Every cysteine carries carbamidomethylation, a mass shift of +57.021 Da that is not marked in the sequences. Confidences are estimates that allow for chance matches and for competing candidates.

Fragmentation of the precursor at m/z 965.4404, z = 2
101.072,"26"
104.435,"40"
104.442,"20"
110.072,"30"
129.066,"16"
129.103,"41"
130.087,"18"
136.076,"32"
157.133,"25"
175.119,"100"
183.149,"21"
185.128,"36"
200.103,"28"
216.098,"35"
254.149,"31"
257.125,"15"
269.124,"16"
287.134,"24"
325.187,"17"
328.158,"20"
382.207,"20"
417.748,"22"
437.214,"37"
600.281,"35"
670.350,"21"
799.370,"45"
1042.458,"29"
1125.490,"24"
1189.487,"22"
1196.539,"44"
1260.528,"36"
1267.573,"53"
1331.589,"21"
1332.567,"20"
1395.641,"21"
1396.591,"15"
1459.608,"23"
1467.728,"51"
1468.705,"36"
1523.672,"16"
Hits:
1. LASAGAQAAM[Oxidation]QDQAYFDR: 0.99
Modified residues: oxidation on M10
Formula: C81H124N24O29S
Calculated monoisotopic mass: 1928.8687 Da
Intensity explained: 67%
Bond coverage: 9 of 17
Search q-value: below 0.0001
From protein: Histidinol-phosphate aminotransferase 1 (hisC1, Q7WHN5)
Species: Bordetella bronchiseptica
Peak labels: 175.119 -> y1; 437.214 -> y3; 600.281 -> y4; 799.370 -> y6; 1042.458 -> y8; 1189.487 -> y9; 1260.528 -> y10; 1459.608 -> y12; 185.128 -> b2; 670.350 -> b8; 1125.490 -> y9-CH4SO; 1196.539 -> y10-CH4SO; 1267.573 -> y11-CH4SO; 254.149 -> b3-H2O; 325.187 -> b4-H2O; 382.207 -> b5-H2O; 157.133 -> a2; 129.066 -> internal AG; 200.103 -> internal AQ; 216.098 -> internal SAG; 257.125 -> internal GAQ; 287.134 -> internal ASAG; 328.158 -> internal AGAQ; 101.072 -> immonium Q; 136.076 -> immonium Y

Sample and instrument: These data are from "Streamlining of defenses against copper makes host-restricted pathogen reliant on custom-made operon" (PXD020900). Source organism: Bordetella bronchiseptica. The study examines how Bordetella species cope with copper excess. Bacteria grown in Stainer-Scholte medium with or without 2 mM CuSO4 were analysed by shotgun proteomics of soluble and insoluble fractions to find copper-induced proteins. Experimental condition: material: cells; medium: Stainer-Scholte medium. Peptides were produced with trypsin as the protease. Data acquired on Q Exactive.